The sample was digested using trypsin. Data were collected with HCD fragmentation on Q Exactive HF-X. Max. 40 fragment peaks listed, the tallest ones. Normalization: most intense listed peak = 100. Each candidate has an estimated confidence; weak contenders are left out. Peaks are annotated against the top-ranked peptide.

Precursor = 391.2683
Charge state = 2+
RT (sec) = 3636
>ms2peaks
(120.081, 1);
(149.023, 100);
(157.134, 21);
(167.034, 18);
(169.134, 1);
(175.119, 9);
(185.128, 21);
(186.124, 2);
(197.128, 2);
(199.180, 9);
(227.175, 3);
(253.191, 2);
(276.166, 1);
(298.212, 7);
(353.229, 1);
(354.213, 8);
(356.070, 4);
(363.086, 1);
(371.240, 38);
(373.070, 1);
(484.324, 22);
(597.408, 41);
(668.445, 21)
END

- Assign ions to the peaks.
  a(2) = 157.134, int. PV-CO = 169.134, y(1) = 175.119, b(2) = 185.128, int. PV = 197.128, int. II-CO = 199.180, int. II = 227.175, b(3) = 298.212, y(3)-H2O = 353.229, y(3)-NH3 = 354.213, y(3) = 371.240, y(4) = 484.324, y(5) = 597.408, y(6) = 668.445

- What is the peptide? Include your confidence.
  LAIIPVR 0.99

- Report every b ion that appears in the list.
  b2 and b3.

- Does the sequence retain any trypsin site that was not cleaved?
  No missed cleavages.